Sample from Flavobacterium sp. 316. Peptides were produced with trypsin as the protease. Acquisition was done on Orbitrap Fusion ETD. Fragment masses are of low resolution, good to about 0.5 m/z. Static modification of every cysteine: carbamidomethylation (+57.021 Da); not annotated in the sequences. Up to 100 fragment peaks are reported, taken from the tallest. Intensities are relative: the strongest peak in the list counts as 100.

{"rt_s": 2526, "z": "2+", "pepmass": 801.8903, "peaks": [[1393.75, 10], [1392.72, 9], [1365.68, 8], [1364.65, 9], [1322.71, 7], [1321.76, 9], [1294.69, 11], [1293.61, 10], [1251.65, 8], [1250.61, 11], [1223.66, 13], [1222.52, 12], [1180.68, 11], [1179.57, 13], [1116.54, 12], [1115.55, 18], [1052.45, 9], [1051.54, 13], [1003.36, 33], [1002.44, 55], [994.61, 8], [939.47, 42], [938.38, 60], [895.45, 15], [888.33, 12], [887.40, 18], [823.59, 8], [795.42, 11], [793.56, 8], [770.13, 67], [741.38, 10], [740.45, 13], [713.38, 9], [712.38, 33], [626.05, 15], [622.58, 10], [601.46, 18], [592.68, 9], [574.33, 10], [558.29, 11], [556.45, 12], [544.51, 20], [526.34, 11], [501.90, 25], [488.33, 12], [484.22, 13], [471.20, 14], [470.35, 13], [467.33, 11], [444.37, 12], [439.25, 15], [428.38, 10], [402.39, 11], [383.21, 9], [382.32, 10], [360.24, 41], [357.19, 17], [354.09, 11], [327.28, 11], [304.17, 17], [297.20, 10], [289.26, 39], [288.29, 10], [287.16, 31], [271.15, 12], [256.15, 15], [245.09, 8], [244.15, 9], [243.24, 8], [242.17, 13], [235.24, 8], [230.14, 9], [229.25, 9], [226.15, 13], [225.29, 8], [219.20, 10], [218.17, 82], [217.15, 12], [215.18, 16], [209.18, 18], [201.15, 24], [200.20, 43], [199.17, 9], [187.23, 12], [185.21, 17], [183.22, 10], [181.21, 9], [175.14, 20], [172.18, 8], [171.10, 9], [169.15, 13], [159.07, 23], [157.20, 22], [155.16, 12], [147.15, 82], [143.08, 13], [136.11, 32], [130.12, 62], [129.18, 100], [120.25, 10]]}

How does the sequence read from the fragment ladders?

Converting the precursor at m/z 801.8903 (2+) to neutral mass gives 1601.766 Da.

The y-ion series, read from the C-terminus, with a start of 19.018 (water plus a proton):
y1 147.15: +128.13 = K/Q
y2 218.17: +71.02 = A
y3 289.26: +71.09 = A
y4 360.24: +70.98 = A
y5 488.33: +128.09 = K/Q
y6 601.46: +113.13 = L/I
From the final y ion to the whole peptide (MH+): 1001.31 = an unread stretch

b ions: N-terminus first, starting mass one proton (1.007):
b2 304.17: +303.16 = maybe F + R, or M(+15.99) + R; order not shown
b3 467.33: +163.16 = Y
b5 740.45: +273.12 = maybe C(+57.02) + L/I, or S + W; order not shown
b6 887.40: +146.95 = a gap consistent with F, or M(+15.99)
b7 1002.44: +115.04 = D
b8 1115.55: +113.11 = L/I

Putting the steps together: [303.16 Da]Y[273.12 Da][146.95 Da]DL(K/Q)AAA(K/Q). This is not a full sequence. Leu and Ile weigh the same, so both are written L.

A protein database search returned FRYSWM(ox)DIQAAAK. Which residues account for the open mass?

303.16 Da is FR, whose residues add up to 303.170.
273.12 Da is SW, whose residues add up to 273.111.
146.95 Da is M(ox), whose residues add up to 147.035.
Its calculated mass is 1601.766 Da, and the precursor gives 1601.766.

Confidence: near certain, 99%
Peaks accounted for: 147.15 is y1 +K, 218.17 is y2 +A, 289.26 is y3 +A, 360.24 is y4 +A, 488.33 is y5 +Q, 601.46 is y6 +I, 304.17 is b2 +FR, 467.33 is b3 +Y, 740.45 is b5 +SW, 887.40 is b6 +M(ox), 1002.44 is b7 +D, 1115.55 is b8 +I, 129.18 is y1-H2O, 200.20 is y2-H2O, 271.15 is y3-H2O, 470.35 is y5-H2O, 287.16 is b2-NH3, 439.25 is a3, 526.34 is a4, 712.38 is a5, 136.11 is imm. Y, 159.07 is imm. W, 888.33 is b6 iso1, 1003.36 is b7 iso1, 1116.54 is b8 iso1